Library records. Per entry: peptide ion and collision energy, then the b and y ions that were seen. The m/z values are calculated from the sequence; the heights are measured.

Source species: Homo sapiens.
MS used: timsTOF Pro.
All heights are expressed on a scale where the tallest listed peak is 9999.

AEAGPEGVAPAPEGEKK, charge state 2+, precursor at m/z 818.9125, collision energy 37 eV
275.208 <3012> "y2"
461.272 <6923> "y4"
555.241 <5898> "b6"
612.262 <4167> "b7"
687.367 <4614> "y6"
711.331 <6728> "b8"
782.368 <3205> "b9"
855.457 <9999> "y8"
879.421 <5449> "b10"
926.494 <5449> "y9"
950.458 <3076> "b11"
1025.563 <7050> "y10"
1082.584 <2307> "y11"
1211.627 <3911> "y12"
1308.679 <3142> "y13"

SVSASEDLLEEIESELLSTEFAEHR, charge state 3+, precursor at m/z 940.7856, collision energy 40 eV
659.326 <2469> "y5"
676.278 <1234> "b7"
774.370 <6233> "y13++"
788.369 <4938> "y6"
889.416 <1975> "y7"
895.434 <5557> "y15++"
902.447 <5308> "b9"
976.448 <1914> "y8"
1016.497 <8272> "y17++"
1089.532 <6915> "y9"
1130.553 <556> "y19++"
1160.532 <5246> "b11"
1195.074 <9999> "y20++"
1238.590 <4938> "y21++"
1274.109 <4629> "y22++"
1317.625 <5987> "y23++"
1418.691 <5308> "y12"
1547.734 <5061> "y13"

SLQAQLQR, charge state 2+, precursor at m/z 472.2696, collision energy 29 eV
303.178 <2861> "y2"
329.182 <2040> "b3"
400.219 <1597> "b4"
416.262 <3171> "y3"
528.278 <2461> "b5"
544.320 <3835> "y4"
615.357 <9999> "y5"
641.362 <2217> "b6"
743.416 <5297> "y6"
856.500 <532> "y7"

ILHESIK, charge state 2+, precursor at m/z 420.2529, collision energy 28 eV
347.229 <5190> "y3"
364.234 <5063> "b3"
476.271 <4936> "y4"
493.277 <3205> "b4"
613.330 <9999> "y5"
726.414 <577> "y6"

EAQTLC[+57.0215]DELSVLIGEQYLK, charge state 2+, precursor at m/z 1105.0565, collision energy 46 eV
329.146 <5668> "b3"
430.193 <6367> "b4"
543.277 <6689> "b5"
703.308 <4777> "b6"
737.383 <5795> "y6"
818.335 <4013> "b7"
850.467 <5478> "y7"
947.378 <2993> "b8"
963.551 <9999> "y8"
1060.462 <4904> "b9"
1062.619 <3249> "y9"
1149.651 <5224> "y10"
1246.562 <5097> "b11"
1262.735 <5351> "y11"
1359.646 <4458> "b12"
1472.730 <3120> "b13"
1506.805 <2612> "y13"
1666.836 <5478> "y14"

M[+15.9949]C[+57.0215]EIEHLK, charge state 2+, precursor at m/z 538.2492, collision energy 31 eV
397.256 <9999> "y3"
526.298 <5820> "y4"
550.200 <6576> "b4"
679.243 <4040> "b5"
816.302 <3081> "b6"
928.456 <5273> "y7"